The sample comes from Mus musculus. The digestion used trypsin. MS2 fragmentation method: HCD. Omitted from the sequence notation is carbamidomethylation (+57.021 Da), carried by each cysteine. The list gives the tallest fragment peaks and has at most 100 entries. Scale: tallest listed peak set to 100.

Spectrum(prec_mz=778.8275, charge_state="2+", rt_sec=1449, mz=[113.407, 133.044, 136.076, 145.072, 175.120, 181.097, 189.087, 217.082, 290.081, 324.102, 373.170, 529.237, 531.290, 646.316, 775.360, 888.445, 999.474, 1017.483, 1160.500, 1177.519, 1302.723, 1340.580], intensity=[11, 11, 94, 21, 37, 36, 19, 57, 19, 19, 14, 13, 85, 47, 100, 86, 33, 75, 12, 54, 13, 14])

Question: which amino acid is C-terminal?
R (arginine).

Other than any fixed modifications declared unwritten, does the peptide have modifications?
None to report.

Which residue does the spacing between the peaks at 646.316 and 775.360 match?
Peak-to-peak difference 129.044; matches glutamate (E), residue mass 129.043.

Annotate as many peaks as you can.
175.120 y1 +R, 531.290 y5, 646.316 y6 +D, 775.360 y7 +E, 888.445 y8 +L, 1017.483 y9 +E, 1177.519 y10 +C, 1340.580 y11 +Y, 217.082 b2 +SE, 999.474 y9-18, 1160.500 y10-17, 189.087 a2, 290.081 internal CE, 324.102 internal YC, 133.044 C(cam) immonium, 136.076 Y immonium

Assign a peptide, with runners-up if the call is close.
SEYCELEDGGLER
Estimated confidence: 99%

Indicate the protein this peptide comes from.
Epoxide hydrolase (Ephx1, Q8K2W5), residues 335 to 347.